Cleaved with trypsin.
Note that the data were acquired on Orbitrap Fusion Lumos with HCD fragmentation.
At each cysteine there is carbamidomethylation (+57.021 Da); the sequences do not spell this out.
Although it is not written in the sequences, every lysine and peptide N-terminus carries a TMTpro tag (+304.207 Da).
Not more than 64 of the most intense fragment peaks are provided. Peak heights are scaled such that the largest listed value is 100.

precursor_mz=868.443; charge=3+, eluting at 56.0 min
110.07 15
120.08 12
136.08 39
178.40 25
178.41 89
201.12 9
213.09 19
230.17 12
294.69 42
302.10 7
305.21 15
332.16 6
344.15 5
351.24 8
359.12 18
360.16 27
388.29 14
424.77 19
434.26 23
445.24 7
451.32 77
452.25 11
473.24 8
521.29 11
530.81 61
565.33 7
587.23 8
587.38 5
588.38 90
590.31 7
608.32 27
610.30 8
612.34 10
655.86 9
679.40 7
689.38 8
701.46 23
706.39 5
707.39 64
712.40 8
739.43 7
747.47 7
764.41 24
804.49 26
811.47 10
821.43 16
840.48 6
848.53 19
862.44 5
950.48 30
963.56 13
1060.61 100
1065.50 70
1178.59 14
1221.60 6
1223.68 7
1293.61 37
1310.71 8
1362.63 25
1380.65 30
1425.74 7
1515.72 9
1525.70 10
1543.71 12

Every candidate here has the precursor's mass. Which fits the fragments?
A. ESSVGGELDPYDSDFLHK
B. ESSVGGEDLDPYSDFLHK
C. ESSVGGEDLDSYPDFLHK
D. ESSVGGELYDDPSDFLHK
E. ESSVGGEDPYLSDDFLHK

C. The counts of b and y ions that match are 17 for A, 21 for B, 27 for C, 15 for D and 16 for E.

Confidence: 0.99
Matched peaks: 110.07 (imm. H), 120.08 (imm. F), 136.08 (imm. Y), 213.09 (PD internal), 294.69 (y2++), 302.10 (GED internal), 305.21 (whole tag), 344.15 (DLD internal), 351.24 (y3++), 359.12 (GGED internal), 360.16 (PDF internal), 424.77 (y4++), 434.26 (b1+), 451.32 (y1+), 473.24 (PDFL internal), 521.29 (b2+), 530.81 (y6++), 588.38 (y2+), 590.31 (b3-H2O+), 608.32 (b3+), 610.30 (PDFLH internal), 612.34 (y7++), 655.86 (y8++), 679.40 (a4+), 689.38 (b4-H2O+), 701.46 (y3+), 707.39 (b4+), 764.41 (b5+), 821.43 (b6+), 848.53 (y4+), 862.44 (p-H2O+++), 950.48 (b7+), 963.56 (y5+), 1060.61 (y6+), 1065.50 (b8+), 1178.59 (b9+), 1223.68 (y7+), 1293.61 (b10+), 1310.71 (y8+), 1362.63 (b11-H2O+), 1380.65 (b11+), 1425.74 (y9+), 1515.72 (a12+), 1525.70 (b12-H2O+), 1543.71 (b12+)